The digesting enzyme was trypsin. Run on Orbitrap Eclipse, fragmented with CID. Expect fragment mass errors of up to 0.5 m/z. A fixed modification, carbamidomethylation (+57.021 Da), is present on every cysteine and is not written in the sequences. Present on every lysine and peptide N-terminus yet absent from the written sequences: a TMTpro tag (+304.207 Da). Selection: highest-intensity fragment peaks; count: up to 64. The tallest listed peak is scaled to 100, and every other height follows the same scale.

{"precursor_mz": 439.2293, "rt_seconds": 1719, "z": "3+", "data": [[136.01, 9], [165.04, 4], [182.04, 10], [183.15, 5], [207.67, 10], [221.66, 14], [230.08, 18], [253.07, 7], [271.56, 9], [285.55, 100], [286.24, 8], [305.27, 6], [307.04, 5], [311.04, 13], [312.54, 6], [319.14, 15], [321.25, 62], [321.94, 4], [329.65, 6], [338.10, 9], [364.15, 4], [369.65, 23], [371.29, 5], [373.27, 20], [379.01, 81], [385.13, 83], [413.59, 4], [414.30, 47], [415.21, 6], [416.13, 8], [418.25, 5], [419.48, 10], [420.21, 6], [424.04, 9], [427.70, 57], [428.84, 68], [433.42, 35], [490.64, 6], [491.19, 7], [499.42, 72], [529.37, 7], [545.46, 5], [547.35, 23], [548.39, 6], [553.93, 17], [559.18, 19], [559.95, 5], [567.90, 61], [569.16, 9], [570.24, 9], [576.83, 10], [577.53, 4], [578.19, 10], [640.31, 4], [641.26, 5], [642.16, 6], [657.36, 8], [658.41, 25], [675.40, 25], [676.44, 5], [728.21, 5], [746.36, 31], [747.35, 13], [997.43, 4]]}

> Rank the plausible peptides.
HQAQIDHY
Confidence in the match: 0.99

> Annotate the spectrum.
| m/z | ion |
|---|---|
| 182.04 | y1 |
| 319.14 | y2 |
| 547.35 | y4 |
| 675.40 | y5 |
| 338.10 | y5^2 |
| 746.36 | y6 |
| 221.66 | b1^2 |
| 285.55 | b2^2 |
| 641.26 | b3 |
| 321.25 | b3^2 |
| 385.13 | b4^2 |
| 997.43 | b6 |
| 499.42 | b6^2 |
| 567.90 | b7^2 |
| 379.01 | b7^3 |
| 416.13 | y3-H2O |
| 428.84 | y7-H2O^2 |
| 414.30 | a1 |
| 433.42 | prec-H2O^3 |
| 136.01 | imm Y |
| 548.39 | y4 M+1 |
| 676.44 | y5 M+1 |
| 747.35 | y6 M+1 |

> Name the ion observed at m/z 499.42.
For m/z 499.42, the assignment is b6^2: the first 6 residues (HQAQID), charge 2+.

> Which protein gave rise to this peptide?
Reticulon-4 (Rtn4, Q99P72), residues 1128 to 1135.

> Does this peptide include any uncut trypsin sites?
Missed sites: 0.